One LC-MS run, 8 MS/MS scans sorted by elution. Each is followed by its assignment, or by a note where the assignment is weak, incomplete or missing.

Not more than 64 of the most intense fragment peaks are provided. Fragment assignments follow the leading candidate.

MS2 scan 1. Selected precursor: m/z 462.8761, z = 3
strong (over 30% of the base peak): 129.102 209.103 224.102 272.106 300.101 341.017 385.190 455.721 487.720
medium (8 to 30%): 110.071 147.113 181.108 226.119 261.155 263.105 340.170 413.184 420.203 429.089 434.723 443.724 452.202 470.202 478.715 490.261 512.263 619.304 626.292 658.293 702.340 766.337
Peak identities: 300.101 is b3, 487.720 is y8^2, 209.103 is int AH, 272.106 is a3, 455.721 is y8-CH4SO^2, 385.190 is a4, 129.102 is y1-H2O, 452.202 is y7^2, 766.337 is y6, 420.203 is y7-CH4SO^2, 619.304 is y5, 147.113 is y1, 658.293 is y11^2, 626.292 is y11-CH4SO^2, 702.340 is y6-CH4SO, 181.108 is int AH-CO, 261.155 is y2, 110.071 is H immonium, 490.261 is y4, 413.184 is b4, 478.715 is y8-H2O^2
Peptide: AN[Ammonia-loss]MLAHM[Oxidation]ETQNK
Estimated confidence: 0.70
Could also be: none

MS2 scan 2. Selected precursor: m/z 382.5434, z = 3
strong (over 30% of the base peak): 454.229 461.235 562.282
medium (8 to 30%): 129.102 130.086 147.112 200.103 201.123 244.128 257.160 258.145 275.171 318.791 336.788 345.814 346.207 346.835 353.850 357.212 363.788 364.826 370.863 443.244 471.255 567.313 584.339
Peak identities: 461.235 is y4, 454.229 is b4-NH3, 562.282 is y5, 584.339 is b5, 346.207 is y3, 471.255 is b4, 129.102 is y1-H2O, 357.212 is b3, 200.103 is int AQ, 147.112 is y1, 275.171 is y2, 567.313 is b5-NH3, 258.145 is y2-NH3, 244.128 is b2, 257.160 is y2-H2O, 130.086 is y1-NH3
Peptide: KDLNLTDAQK
Estimated confidence: 0.99
Could also be: none
Mass error: -0.4 ppm

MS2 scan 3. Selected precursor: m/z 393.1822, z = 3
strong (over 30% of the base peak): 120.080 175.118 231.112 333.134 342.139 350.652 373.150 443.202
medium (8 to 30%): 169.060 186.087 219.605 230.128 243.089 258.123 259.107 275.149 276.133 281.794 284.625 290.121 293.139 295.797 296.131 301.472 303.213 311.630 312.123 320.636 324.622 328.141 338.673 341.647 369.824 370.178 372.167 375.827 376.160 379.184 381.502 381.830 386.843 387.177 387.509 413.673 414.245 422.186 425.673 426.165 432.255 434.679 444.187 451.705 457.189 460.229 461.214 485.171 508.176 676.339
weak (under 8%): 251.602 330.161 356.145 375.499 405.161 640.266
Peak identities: 350.652 is y5-NH3^2, 120.080 is F immonium, 175.118 is y1, 373.150 is b3-NH3, 443.202 is b4-H2O, 259.107 is b2-NH3, 387.509 is p-NH3^3, 301.472 is y7^3, 444.187 is b4-NH3, 303.213 is y2, 387.177 is p-H2O^3, 219.605 is y3-H2O^2, 276.133 is b2, 258.123 is b2-H2O, 372.167 is b3-H2O, 461.214 is b4, 451.705 is y7^2, 293.139 is y4-H2O^2
Peptide: QFNANFEKR + an aluminium ion in place of three protons (+23.958 Da) (site open)
Estimated confidence: 0.90
Could also be: none

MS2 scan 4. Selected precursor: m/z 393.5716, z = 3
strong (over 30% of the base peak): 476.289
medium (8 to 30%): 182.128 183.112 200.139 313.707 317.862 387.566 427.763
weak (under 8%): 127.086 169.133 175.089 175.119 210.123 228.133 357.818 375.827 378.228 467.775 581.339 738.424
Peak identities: 476.289 is y8^2, 387.566 is p-H2O^3, 200.139 is a2, 317.862 is y8^3, 427.763 is y7^2, 313.707 is y5^2, 581.339 is int PVEVR, 738.424 is y6-NH3, 228.133 is b2, 467.775 is y8-NH3^2, 210.123 is b2-H2O, 378.228 is y6^2, 175.119 is y1
Peptide: QVPVEVRPVR
Estimated confidence: 0.99
Could also be: none
Mass error: -0.1 ppm

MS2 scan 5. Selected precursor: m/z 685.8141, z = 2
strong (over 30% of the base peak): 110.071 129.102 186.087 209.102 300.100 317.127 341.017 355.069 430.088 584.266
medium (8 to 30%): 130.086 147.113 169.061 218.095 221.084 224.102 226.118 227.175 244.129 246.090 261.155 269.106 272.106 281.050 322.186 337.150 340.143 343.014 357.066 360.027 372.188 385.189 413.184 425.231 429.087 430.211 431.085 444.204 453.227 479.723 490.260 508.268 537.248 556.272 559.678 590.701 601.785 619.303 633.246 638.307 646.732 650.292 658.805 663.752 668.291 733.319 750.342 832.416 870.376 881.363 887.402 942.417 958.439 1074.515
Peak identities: nothing assigned
Peptide: no peptide assigned

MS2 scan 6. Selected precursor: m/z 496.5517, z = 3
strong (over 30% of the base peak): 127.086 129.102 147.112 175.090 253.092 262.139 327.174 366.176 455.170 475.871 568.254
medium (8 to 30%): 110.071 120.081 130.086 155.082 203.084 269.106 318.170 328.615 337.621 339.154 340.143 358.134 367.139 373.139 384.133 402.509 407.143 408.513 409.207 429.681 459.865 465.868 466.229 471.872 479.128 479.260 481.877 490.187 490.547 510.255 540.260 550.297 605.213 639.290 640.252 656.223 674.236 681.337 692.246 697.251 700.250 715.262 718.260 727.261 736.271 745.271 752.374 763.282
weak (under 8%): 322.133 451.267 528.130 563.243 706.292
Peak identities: nothing assigned
Peptide: none found

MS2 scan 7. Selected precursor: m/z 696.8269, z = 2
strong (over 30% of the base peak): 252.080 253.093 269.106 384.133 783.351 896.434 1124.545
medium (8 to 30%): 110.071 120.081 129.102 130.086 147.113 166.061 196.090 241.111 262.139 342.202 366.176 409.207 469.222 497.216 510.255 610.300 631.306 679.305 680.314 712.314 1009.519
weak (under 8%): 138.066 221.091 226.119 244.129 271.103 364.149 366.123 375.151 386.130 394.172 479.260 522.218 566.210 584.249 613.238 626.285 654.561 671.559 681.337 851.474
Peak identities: 269.106 is b2, 384.133 is b3, 1124.545 is y10, 783.351 is y7, 896.434 is y8, 253.093 is int HD, 631.306 is y11^2, 1009.519 is y9, 497.216 is b4, 241.111 is a2, 262.139 is y2, 110.071 is H immonium, 712.314 is y6, 147.113 is y1, 510.255 is y4, 469.222 is a4, 409.207 is y3, 120.081 is F immonium, 366.176 is int HDI, 129.102 is y1-H2O, 130.086 is y1-NH3, 342.202 is int DII, 610.300 is b5, 681.337 is b6, 366.123 is b3-H2O, 244.129 is y2-H2O, 364.149 is int DTF, 375.151 is int ASDT, 479.260 is int HDII
Peptide: MHDIIASDTFDK
Estimated confidence: 0.99
Could also be: none
Mass error: +0.1 ppm

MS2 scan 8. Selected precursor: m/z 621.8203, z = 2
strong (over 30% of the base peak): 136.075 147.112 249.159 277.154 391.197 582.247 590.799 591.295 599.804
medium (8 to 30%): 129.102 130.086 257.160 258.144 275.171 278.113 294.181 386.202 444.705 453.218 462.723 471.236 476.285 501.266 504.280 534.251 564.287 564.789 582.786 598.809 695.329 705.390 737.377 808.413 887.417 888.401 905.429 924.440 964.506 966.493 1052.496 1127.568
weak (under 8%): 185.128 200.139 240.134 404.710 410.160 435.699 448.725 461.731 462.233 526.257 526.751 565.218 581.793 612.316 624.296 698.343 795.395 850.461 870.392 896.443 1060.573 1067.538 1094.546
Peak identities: 249.159 is a2, 391.197 is b3, 277.154 is b2, 136.075 is Y immonium, 147.112 is y1, 129.102 is y1-H2O, 258.144 is y2-NH3, 130.086 is y1-NH3, 275.171 is y2, 504.280 is b4, 476.285 is a4, 257.160 is y2-H2O, 410.160 is y3-H2O
Peptide: IYNILTPEQK plus an aluminium ion in place of three protons (+23.958 Da), site not determined
Estimated confidence: 0.90
Could also be: none

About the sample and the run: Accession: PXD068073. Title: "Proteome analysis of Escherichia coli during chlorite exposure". Sample origin: Escherichia coli. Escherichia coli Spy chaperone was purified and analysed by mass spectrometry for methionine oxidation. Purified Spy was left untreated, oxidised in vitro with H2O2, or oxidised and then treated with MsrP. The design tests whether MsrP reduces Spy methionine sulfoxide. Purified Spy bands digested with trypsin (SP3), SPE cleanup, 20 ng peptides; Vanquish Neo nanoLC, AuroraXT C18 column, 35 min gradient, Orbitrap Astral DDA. Protein cleavage by trypsin. Acquisition instrument: Orbitrap Astral.